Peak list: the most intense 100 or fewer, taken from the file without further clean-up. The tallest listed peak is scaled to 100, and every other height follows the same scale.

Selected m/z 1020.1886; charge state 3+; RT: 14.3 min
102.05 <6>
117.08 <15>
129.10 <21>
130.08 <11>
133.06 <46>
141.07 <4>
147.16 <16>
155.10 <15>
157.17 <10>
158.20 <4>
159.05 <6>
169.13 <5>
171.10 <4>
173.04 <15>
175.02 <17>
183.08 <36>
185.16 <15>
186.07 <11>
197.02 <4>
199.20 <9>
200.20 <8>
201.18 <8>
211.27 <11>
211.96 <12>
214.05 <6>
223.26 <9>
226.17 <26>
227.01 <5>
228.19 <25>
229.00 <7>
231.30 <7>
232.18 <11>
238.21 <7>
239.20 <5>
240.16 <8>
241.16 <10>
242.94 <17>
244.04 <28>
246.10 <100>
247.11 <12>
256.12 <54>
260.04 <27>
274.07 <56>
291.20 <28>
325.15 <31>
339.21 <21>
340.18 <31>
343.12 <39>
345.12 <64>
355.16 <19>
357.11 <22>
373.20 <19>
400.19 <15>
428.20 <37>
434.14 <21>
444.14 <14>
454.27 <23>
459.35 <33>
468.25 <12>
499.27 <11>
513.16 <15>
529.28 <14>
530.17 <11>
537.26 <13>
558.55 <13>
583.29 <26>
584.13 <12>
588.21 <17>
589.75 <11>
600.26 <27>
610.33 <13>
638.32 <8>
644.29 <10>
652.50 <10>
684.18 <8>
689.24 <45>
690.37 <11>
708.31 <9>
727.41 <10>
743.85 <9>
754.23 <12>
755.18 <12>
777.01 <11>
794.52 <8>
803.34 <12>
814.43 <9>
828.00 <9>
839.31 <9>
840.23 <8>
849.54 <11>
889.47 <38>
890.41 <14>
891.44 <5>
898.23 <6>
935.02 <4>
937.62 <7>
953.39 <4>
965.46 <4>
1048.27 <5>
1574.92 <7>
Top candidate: SSVC(cam)LATALNPIEQDQKWQSITENVVK - 90%
PTMs: carbamidomethylation on C4 | Molecular formula: C132H216N36O45S | Monoisotopic mass: 3057.5441 Da | Intensity explained: 36% | Order taken from the database: L5-A6, T7-Q14, D15-Q19, S20-I21
Annotation:
| m/z | ion |
|---|---|
| 147.16 | y1 |
| 246.10 | y2 |
| 345.12 | y3 |
| 173.04 | y3++ |
| 459.35 | y4 |
| 588.21 | y5 |
| 689.24 | y6 |
| 889.47 | y8 |
| 1574.92 | y13 |
| 814.43 | y21+++ |
| 175.02 | b2 |
| 274.07 | b3 |
| 434.14 | b4 |
| 228.19 | y2-H2O |
| 256.12 | b3-H2O |
| 529.28 | b5-H2O |
| 600.26 | b6-H2O |
| 159.05 | imm W |
| 690.37 | y6 M+1 |
| 890.41 | y8 M+1 |

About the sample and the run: The digestion used trypsin. Spectra were acquired on Orbitrap Fusion Lumos. Expect fragment mass errors of up to 0.5 m/z.